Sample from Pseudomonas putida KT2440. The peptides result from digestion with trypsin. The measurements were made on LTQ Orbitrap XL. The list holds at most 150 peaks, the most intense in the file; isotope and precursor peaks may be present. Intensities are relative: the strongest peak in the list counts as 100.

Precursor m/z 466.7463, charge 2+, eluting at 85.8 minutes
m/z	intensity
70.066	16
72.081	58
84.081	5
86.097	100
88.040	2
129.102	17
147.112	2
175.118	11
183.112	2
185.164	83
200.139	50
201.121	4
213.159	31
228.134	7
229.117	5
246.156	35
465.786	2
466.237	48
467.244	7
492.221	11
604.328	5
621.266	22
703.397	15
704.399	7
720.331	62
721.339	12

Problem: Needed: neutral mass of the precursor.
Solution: Taking the proton mass 1.00728 off the m/z and then multiplying by 2 gives 931.478 Da.

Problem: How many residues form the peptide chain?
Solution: Its length is 8 residues.

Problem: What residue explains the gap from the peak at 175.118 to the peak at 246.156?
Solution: Observed difference: 71.038. Matching residue: alanine (A). Residue mass: 71.037.

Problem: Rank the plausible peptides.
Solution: LVVEMDAR 0.99

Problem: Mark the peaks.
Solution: 175.12 y1 +R; 246.16 y2 +A; 492.22 y4 +MD; 621.27 y5 +E; 720.33 y6 +V; 213.16 b2 +LV; 185.16 a2; 201.12 internal-VE-28; 229.12 internal-VE; 72.08 Imm-V; 86.10 Imm-L/I; 88.04 Imm-D; 721.34 y6 13C

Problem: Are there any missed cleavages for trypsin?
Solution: Zero.

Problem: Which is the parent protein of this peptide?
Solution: Uncharacterized protein (PP_5493, A0A140FW48), residues 63 to 70.

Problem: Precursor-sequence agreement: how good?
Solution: Calculated m/z: 466.7471; error: -1.8 ppm.

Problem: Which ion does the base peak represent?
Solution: Ion: Imm-L/I. m/z: 86.097. Corresponds to the immonium ion of leucine or isoleucine.